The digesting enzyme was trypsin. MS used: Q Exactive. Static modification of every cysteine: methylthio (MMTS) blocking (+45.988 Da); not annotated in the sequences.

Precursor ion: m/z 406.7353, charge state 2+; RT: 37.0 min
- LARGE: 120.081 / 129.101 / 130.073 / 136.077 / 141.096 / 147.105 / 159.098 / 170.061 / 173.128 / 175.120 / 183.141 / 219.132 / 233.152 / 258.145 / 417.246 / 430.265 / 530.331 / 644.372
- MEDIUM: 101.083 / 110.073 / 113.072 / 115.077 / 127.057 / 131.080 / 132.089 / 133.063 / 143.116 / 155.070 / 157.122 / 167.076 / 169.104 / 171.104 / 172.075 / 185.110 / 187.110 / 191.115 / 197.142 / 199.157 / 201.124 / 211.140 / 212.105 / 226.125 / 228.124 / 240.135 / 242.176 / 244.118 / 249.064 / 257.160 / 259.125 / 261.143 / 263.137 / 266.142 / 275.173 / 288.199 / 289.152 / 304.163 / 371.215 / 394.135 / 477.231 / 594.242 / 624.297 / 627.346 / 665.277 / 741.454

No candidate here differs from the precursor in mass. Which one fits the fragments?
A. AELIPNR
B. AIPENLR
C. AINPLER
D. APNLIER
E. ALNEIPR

D fits best.

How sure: 99%
Matched peaks:
- 175.12: y(1)
- 257.16: y(4)-17^2
- 304.16: y(2)
- 371.22: y(6)^2
- 417.25: y(3)
- 530.33: y(4)
- 627.35: y(5)-17
- 644.37: y(5)